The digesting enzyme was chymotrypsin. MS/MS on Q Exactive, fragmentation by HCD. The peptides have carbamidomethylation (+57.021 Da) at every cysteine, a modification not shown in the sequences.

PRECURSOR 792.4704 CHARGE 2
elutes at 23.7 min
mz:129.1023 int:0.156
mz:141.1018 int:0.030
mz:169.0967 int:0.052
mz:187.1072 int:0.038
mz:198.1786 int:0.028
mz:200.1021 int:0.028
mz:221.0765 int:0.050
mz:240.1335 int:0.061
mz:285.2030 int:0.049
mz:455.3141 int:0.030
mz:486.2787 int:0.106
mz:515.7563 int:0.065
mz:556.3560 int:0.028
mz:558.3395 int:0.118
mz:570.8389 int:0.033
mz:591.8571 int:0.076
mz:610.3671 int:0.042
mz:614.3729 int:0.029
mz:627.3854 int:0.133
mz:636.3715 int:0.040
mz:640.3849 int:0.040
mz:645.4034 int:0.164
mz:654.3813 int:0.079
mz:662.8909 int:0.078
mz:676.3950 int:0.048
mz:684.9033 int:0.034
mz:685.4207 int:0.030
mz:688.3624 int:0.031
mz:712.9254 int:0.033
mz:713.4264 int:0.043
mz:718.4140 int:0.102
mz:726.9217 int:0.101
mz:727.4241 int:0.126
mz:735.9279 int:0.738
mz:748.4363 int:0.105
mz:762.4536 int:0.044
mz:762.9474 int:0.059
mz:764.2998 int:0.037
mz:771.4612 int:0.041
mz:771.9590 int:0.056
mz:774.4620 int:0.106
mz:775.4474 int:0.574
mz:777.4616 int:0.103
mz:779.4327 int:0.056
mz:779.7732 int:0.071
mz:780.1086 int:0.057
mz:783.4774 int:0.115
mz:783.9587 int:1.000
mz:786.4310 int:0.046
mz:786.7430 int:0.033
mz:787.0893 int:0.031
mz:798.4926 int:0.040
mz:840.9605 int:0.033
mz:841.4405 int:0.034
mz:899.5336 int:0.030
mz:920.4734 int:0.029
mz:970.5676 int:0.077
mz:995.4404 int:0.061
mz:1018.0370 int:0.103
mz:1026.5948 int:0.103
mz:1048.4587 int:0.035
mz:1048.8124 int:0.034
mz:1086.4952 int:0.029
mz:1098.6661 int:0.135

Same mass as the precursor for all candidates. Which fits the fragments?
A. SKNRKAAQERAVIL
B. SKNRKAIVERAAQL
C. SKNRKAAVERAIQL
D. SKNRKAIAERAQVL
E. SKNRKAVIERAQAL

B
Matching the b and y ions to the spectrum gives 8 for A, 14 for B, 10 for C, 9 for D and 12 for E.

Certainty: confident, 99%
What each peak is:
| m/z | ion |
|---|---|
| 783.9587 | parent-NH3^2+ |
| 1098.6661 | y10 |
| 627.3854 | b11^2+ |
| 727.4241 | b13^2+ isotope |
| 558.3395 | y5 |
| 783.4774 | parent-H2O^2+ |
| 486.2787 | b4 |
| 1026.5948 | b9 |
| 718.4140 | b13-NH3^2+ |
| 726.9217 | b13^2+ |
| 654.3813 | b12-NH3^2+ |
| 662.8909 | b12^2+ |
| 970.5676 | y9 |
| 591.8571 | b10^2+ |
| 676.3950 | y12-NH3^2+ |
| 798.4926 | b7 |
| 684.9033 | y12^2+ |
| 899.5336 | y8 |
| 685.4207 | b6 |
| 614.3729 | b5 |